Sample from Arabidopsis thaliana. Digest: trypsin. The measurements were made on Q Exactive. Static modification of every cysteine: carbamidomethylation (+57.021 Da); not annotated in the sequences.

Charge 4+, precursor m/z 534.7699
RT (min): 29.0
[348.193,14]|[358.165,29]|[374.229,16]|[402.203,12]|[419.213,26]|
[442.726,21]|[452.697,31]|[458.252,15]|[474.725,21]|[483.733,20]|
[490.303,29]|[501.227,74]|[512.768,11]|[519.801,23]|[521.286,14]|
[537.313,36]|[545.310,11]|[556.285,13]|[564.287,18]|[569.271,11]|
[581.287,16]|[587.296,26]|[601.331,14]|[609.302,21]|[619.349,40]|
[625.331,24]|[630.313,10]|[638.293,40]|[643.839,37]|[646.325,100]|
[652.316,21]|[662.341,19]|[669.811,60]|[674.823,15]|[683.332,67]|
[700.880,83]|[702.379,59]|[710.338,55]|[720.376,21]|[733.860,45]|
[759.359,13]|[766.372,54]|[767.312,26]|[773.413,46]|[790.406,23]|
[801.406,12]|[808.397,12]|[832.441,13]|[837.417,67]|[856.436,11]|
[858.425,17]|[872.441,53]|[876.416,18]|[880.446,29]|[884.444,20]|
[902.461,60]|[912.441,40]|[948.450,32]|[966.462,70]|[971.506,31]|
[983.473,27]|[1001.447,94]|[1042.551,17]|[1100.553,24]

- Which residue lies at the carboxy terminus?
  It is lysine (K).

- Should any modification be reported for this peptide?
  Yes, this peptide has oxidation on M14.

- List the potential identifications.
  AQLDELKSDAVEAM(+15.99)ESQKK
Confidence in the match: 99%

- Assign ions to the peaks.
  490.30: y4, 619.35: y5, 766.37: y6, 837.42: y7, 419.21: y7^2, 966.46: y8, 483.73: y8^2, 669.81: y12^2, 733.86: y13^2, 790.41: y14^2, 912.44: y16^2, 646.33: y17^3, 759.36: b14^2, 601.33: y5-H2O, 702.38: y6-CH4SO, 773.41: y7-CH4SO, 902.46: y8-CH4SO, 948.45: y8-H2O, 474.73: y8-H2O^2, 880.45: y16-CH4SO^2, 983.47: b9-NH3, 358.17: internal LDE, 402.20: internal KSDA

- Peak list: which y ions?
  y4, y5, y6, y7, y8, y12, y13, y14, y16 and y17.

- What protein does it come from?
  Probable ATP synthase 24 kDa subunit, mitochondrial (At2g21870, Q9SJ12), residues 201 to 219; number of other genes with the same peptide: 3.

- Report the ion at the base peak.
  The peak at m/z 646.325 is y17^3: the last 17 residues (LDELKSDAVEAMESQKK), charge 3+.

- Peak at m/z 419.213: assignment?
  m/z 419.213: y7^2, the last 7 residues (AMESQKK), charge 2+.